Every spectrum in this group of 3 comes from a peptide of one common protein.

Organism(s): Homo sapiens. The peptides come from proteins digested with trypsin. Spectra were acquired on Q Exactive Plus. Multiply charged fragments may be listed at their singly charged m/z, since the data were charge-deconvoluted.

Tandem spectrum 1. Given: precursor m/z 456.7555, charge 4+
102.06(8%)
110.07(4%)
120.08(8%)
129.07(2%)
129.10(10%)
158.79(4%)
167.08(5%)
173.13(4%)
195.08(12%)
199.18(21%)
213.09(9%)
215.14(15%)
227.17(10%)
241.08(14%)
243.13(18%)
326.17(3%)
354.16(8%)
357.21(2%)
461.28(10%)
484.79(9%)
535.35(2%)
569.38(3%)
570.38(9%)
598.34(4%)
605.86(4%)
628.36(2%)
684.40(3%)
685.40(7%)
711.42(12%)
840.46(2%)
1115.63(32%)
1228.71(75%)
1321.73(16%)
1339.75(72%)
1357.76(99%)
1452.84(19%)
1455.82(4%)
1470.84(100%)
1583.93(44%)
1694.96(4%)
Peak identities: 102.06 immonium E, 110.07 immonium H, 120.08 immonium F, 129.10 y1-H2O, 199.18 int LL-CO, 213.09 a2, 215.14 int EL-CO, 227.17 int LL, 241.08 b2, 243.13 int EL, 326.17 a3, 354.16 b3, 461.28 y4, 484.79 y8²⁺, 598.34 y5, 605.86 y10-H2O²⁺, 711.42 y6, 840.46 y7, 1115.63 y9, 1228.71 y10, 1339.75 y11-H2O, 1357.76 y11, 1452.84 y12-H2O, 1470.84 y12, 1583.93 y13, 1694.96 y14-H2O
Shortlist:
1. (pyro)-QELLELFKELHTGRK (high, 99%)

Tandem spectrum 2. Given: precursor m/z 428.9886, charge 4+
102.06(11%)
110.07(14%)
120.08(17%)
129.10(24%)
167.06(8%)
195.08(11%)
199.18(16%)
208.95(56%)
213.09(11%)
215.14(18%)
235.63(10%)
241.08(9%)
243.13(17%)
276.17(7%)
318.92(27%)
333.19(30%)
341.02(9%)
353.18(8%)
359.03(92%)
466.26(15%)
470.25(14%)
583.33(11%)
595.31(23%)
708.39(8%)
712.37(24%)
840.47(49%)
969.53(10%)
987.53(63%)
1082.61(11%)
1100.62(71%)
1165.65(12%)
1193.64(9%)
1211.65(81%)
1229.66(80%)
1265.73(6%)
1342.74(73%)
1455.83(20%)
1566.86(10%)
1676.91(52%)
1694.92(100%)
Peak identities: 102.06 immonium E, 110.07 immonium H, 120.08 immonium F, 215.14 int EL-CO, 235.63 y4²⁺, 241.08 b2-NH3, 243.13 int EL, 276.17 int FK, 333.19 y3, 353.18 b3-H2O, 466.26 b4-H2O, 470.25 y4, 583.33 y5, 595.31 b5-H2O, 708.39 b6-H2O, 712.37 y6, 840.47 y7, 969.53 y8-H2O, 987.53 y8, 1082.61 y9-H2O, 1100.62 y9, 1211.65 y10-H2O, 1229.66 y10, 1342.74 y11, 1455.83 y12, 1566.86 y13-H2O
Shortlist:
1. QELLELFKELHTGR (high, 99%)

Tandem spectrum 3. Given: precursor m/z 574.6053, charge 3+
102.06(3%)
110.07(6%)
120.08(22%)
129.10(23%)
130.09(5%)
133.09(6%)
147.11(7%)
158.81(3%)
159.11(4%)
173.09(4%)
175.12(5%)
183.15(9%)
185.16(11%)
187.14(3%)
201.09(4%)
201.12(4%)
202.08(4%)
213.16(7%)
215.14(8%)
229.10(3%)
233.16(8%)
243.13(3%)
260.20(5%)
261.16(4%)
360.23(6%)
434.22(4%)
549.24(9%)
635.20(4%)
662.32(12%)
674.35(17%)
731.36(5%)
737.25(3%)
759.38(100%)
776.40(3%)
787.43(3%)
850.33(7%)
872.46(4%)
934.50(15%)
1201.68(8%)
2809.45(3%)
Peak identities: 102.06 immonium E, 173.09 a2, 175.12 y1, 201.09 b2, 434.22 y3, 549.24 y4, 662.32 y5, 737.25 b7, 759.38 y6, 850.33 b8, 872.46 y7
Shortlist:
1. AEMTC(cam)SGILPIDQMR (high, 99%)

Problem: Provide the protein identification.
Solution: Large subunit GTPase 1 homolog (LSG1, Q9H089).

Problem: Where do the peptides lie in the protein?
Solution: QELLELFKELHTGR (367-380), QELLELFKELHTGRK (367-381), AEMTCSGILPIDQMR (451-465).

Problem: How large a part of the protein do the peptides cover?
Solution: Out of 658 residues, 30; that is 5%.